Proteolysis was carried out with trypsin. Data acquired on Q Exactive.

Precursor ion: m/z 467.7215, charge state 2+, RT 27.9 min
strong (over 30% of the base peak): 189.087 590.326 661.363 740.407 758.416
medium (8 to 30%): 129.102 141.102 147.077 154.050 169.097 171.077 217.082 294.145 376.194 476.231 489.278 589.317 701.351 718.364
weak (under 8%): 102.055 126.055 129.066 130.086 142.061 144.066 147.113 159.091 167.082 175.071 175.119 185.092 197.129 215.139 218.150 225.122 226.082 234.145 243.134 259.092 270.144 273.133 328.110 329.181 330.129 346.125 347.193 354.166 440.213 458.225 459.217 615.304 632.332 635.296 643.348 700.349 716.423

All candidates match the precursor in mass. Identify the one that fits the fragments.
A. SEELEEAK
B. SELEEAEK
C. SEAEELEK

Chosen: A (SEELEEAK). Compare the matched b and y ions: 8 for A, 6 for B and 3 for C.

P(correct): 99%
Explained peaks: a2 189.087; y6 718.364; b2 217.082; y4 476.231; y1-H2O 129.102; y5 589.317; immonium E 102.055; y2 218.150; y3-H2O 329.181; y1 147.113; y6-H2O 700.349; y3 347.193; internal EEA 330.129; y4-H2O 458.225; y1-NH3 130.086; b3 346.125